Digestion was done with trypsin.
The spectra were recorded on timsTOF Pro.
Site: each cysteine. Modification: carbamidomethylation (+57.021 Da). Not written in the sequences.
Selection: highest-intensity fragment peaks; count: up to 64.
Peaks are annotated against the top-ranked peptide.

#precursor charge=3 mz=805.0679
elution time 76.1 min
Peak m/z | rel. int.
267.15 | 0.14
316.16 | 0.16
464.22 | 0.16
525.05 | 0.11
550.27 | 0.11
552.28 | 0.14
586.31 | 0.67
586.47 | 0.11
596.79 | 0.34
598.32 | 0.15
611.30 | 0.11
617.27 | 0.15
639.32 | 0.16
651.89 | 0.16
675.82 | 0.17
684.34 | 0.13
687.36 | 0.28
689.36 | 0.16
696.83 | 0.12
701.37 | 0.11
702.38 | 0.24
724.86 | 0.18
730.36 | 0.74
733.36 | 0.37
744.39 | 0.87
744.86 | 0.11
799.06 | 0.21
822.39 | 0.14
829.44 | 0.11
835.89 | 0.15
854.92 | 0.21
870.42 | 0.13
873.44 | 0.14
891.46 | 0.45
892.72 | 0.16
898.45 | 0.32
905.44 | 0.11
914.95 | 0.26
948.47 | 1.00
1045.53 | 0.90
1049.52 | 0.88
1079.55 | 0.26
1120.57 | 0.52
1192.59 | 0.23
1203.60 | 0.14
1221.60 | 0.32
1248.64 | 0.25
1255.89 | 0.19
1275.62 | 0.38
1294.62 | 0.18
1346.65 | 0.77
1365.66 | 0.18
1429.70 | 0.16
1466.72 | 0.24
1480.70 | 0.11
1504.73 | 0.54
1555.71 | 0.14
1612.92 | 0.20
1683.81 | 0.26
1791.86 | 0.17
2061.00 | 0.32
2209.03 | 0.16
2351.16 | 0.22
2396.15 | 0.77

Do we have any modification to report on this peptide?
Yes, this peptide has oxidation on M1.

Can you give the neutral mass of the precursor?
Using (m/z − 1.00728) × 3, the mass is 2412.182 Da.

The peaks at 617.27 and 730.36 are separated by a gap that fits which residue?
A gap of 113.09 fits leucine or isoleucine (L/I), residue mass 113.08.

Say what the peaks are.
y6 (586.31), y7 (687.36), y8 (744.39), y9 (891.46), y10 (948.47), y11 (1049.52), y12 (1120.57), y13 (1221.60), y13++ (611.30), y17 (1683.81), b7 (617.27), b8 (730.36), b10 (898.45), b11 (1045.53), b12 (1192.59), b12++ (596.79), b15++ (733.36), y9-H2O (873.44), y12-NH3++ (552.28), y13-H2O (1203.60), y14-H2O++ (675.82), b13-H2O (1275.62), b14-H2O (1346.65), b15-NH3++ (724.86), b16-H2O (1504.73), b18-H2O++ (854.92), b19-H2O++ (905.44), prec-H2O+++ (799.06), internal PAF (316.16)

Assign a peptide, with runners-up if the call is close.
M(ox)RAGGAGIPAFFTATGFGTPVGEGK
Conf.: high
Not ruled out: -

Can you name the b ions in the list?
b7, b8, b10, b11, b12 and b15.

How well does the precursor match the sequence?
Calculated m/z: 805.0705; error: -3.2 ppm.

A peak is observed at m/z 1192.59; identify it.
You are looking at b12 at m/z 1192.59, which corresponds to the first 12 residues (MRAGGAGIPAFF), charge 1+.